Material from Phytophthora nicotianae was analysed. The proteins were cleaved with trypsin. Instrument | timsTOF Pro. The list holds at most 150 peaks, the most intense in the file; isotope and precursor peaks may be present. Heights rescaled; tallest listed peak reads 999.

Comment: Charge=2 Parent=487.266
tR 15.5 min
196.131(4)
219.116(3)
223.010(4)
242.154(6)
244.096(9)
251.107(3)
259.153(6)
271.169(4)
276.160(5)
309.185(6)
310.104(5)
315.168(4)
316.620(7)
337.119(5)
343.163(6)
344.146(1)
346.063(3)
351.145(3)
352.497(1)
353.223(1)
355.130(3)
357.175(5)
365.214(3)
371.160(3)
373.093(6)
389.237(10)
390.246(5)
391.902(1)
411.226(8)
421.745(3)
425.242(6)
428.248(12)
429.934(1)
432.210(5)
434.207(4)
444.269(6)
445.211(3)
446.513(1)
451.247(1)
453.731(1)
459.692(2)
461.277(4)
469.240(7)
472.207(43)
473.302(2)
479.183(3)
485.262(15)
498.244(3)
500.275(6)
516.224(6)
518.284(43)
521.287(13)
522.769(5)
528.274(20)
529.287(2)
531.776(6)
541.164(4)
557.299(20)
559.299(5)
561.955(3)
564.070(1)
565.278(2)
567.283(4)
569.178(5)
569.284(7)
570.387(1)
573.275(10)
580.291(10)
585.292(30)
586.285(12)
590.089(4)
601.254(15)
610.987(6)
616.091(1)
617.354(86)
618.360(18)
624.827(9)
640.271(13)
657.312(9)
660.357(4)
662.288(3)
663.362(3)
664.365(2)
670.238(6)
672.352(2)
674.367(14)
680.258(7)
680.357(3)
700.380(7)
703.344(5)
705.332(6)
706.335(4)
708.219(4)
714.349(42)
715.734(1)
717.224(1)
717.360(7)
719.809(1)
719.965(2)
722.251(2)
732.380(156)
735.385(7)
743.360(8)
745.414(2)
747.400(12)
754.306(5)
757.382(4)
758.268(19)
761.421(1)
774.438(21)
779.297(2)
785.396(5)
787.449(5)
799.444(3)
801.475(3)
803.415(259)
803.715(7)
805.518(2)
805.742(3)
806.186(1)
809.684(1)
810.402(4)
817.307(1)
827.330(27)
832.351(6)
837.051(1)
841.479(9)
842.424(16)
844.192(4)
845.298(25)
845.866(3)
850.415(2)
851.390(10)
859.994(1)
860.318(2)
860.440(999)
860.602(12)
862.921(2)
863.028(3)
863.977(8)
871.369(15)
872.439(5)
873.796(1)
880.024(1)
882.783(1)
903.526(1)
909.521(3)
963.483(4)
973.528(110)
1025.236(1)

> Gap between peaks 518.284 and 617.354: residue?
Taking the difference yields 99.070, in agreement with valine (V), residue mass 99.068.

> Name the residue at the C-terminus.
K (lysine).

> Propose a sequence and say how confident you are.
{"IGADVEIEK": "99%"}

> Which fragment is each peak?
y2	276.160
y3	389.237
y4	518.284
y5	617.354
y5^2	309.185
y6	732.380
y7	803.415
y8	860.440
b3	242.154
b4	357.175
b6	585.292
y4-18	500.275
y8-18	842.424
b6-18	567.283
b7-18	680.357
a6	557.299
parent	973.528
internal-GAD	244.096
internal-GADV	343.163
internal-DVE	344.146
y5 isotope	618.360

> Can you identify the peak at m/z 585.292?
The annotation at m/z 585.292 is b6, which stands for the first 6 residues (IGADVE), charge 1+.

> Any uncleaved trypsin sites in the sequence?
No, none.

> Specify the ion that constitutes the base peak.
The peak at m/z 860.440 belongs to y8, i.e. the last 8 residues (GADVEIEK), charge 1+.